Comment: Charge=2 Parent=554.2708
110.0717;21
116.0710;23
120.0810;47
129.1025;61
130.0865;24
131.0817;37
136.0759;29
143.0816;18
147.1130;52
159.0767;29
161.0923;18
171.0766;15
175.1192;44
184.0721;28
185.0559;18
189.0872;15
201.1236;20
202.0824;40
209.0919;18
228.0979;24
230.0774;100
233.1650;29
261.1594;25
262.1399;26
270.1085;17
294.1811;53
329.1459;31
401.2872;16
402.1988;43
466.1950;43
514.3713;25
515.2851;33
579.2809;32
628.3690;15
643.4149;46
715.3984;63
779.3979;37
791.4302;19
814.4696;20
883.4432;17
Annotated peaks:
y1 +K: 147.1130
y2 +D: 262.1399
y4 +GM[Oxidation]: 466.1950
y5 +L: 579.2809
y7 +SL: 779.3979
b2 +ND: 230.0774
b3 +V: 329.1459
y1-18: 129.1025
y1-17: 130.0865
y4-64: 402.1988
y5-64: 515.2851
y6-64: 628.3690
y7-64: 715.3984
y8-64: 814.4696
a2: 202.0824
Sequence: NDVSLLGM[Oxidation]DK
Match probability: 99%
Other candidates: none in contention
Modifications: oxidation on M8; Calculated mass: 1106.5278 Da; Intensity explained: 49%; Cleavages seen: 6 of 9; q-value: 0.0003; Order not shown by the fragments: N1-D2, S4-L5, G7-M8

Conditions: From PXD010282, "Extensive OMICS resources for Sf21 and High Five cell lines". Species in the dataset: Spodoptera frugiperda and Trichoplusia ni. Sample conditions: strain: Sf21; material: cells; extract: tryptic peptides, high pH reversed-phase prefractionated; method: MaxQuant Andromeda peak list, HCD FTMS. Digestion protease: trypsin. Fragment m/z values are singly charged equivalents where a charge could be assigned, and as recorded otherwise.